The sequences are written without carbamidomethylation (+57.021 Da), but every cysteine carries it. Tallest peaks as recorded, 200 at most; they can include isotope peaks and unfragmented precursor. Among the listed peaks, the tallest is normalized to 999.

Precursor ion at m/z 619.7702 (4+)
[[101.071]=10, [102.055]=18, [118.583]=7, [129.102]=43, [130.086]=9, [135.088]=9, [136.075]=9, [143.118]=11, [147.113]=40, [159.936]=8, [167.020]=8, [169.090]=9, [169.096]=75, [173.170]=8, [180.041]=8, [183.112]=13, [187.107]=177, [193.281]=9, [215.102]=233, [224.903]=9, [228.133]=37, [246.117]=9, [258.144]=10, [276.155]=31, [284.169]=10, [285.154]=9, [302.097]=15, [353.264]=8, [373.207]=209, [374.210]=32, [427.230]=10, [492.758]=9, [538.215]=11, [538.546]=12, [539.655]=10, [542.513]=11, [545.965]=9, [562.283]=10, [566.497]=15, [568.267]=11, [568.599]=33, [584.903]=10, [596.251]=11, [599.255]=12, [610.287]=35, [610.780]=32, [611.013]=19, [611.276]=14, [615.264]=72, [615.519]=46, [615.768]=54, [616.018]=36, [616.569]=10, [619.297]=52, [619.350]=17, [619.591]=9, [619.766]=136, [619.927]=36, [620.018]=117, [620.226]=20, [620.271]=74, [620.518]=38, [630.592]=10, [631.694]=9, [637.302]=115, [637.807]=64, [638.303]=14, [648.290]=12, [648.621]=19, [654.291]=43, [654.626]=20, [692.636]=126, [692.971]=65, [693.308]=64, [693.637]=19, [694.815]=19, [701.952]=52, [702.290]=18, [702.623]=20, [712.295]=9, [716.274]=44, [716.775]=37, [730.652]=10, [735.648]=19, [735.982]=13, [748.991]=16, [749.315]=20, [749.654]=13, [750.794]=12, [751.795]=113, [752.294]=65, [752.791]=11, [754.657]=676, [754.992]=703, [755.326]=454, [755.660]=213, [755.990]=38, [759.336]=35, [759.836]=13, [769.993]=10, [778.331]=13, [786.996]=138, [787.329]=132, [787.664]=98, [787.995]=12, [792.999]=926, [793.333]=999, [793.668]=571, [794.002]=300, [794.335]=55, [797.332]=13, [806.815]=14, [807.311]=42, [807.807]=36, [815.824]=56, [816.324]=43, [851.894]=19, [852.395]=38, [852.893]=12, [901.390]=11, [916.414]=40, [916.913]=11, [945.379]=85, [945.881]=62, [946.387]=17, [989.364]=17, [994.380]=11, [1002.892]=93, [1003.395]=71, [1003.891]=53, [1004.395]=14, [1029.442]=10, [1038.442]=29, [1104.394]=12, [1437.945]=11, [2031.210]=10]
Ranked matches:
* VDGEDEEGKEDGREEGKEDPEK (high)
Elemental formula: C98H154N28O47; Monoisotopic mass: 2475.0521 Da; Mass error: -0.2 ppm; Intensity explained: 76%; Bonds covered: 13 of 21; Organism: Homo sapiens; Precursor neutral mass: 2475.052 Da
Peak labels: y1+ 147.11, y2+ 276.16, y3+ 373.21, y3++ 187.11, y11++ 637.30, y12++ 694.82, y13++ 759.34, y15++ 851.89, y15+++ 568.27, y16++ 916.41, y17+++ 654.29, y18++ 1038.44, y18+++ 692.64, y19+++ 735.65, y20+++ 754.66, y21+++ 793.00, b2+ 215.10, b19+++ 701.95, y1-H2O+ 129.10, y1-NH3+ 130.09, y2-H2O+ 258.14, y18-H2O++ 1029.44, prec-H2O++++ 615.26, prec++++ 619.77, internal-DGE 302.10, Imm-E 102.06, y3+ iso1 374.21, prec-H2O++++ iso1 615.52, prec-H2O++++ iso2 615.77, prec-H2O++++ iso3 616.02, prec++++ iso1 620.02, prec++++ iso2 620.27, prec++++ iso3 620.52, y11++ iso1 637.81, y11++ iso2 638.30, y17+++ iso1 654.63, y18+++ iso1 692.97, y18+++ iso2 693.31, y18+++ iso3 693.64, b19+++ iso1 702.29, b19+++ iso2 702.62, y19+++ iso1 735.98, y20+++ iso1 754.99, y20+++ iso2 755.33, y20+++ iso3 755.66, y13++ iso1 759.84, y21+++ iso1 793.33, y21+++ iso2 793.67, y21+++ iso3 794.00, y15++ iso1 852.40, y15++ iso2 852.89, y16++ iso1 916.91

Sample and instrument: In terms of species, the sample is from Homo sapiens. Conditions of this sample: material: cells; strain: 143B.TK- and its rho0 derivative (mixed); method: SILAC labelling, Q Exactive; silac mix: rho0 cells versus parental 143B.TK- cells; fraction: pH 4. The proteins were cleaved with trypsin. Fragmentation type: HCD.